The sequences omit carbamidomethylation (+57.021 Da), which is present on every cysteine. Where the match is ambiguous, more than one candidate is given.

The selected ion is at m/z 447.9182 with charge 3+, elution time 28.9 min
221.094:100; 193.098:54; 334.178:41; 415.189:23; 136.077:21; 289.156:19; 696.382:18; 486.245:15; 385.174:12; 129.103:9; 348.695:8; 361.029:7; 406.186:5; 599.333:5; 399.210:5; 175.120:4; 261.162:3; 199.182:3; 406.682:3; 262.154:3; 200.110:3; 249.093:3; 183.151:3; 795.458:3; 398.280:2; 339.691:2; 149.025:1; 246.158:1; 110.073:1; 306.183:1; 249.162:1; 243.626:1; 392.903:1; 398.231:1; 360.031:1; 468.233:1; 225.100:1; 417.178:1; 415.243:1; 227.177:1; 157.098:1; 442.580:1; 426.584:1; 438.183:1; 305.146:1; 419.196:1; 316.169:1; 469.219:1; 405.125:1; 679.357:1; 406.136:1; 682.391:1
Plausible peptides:
1. M[Oxidation]TGLKVPLSHSR (firm)
Modifications: oxidation on M1
Molecular formula: C57H100N18O17S
Mass error: +6.9 ppm
Intensity explained: 45%
Backbone bonds with an ion: 9 of 11
Taxon: Homo sapiens
Measured neutral mass: 1340.733 Da
Order taken from the database: M1-T2, G3-L4
Peak labels: 110.07 immonium H | 175.12 y_1 | 200.11 y_3++ | 221.09 a_2 | 225.10 internal-SH | 243.63 y_4++ | 249.09 b_2 | 262.15 y_2 | 339.69 y_6-H2O++ | 348.70 y_6++ | 398.23 y_7++ | 398.28 internal-GLKV | 399.21 y_3 | 419.20 b_4 | 426.58 parent-CH4SO+++ | 468.23 y_4-H2O | 469.22 y_4-NH3 | 486.25 y_4 | 599.33 y_5 | 679.36 y_6-NH3 | 696.38 y_6 | 795.46 y_7

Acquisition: Species of origin: Homo sapiens. The digestion used trypsin. Fragmentation method: HCD.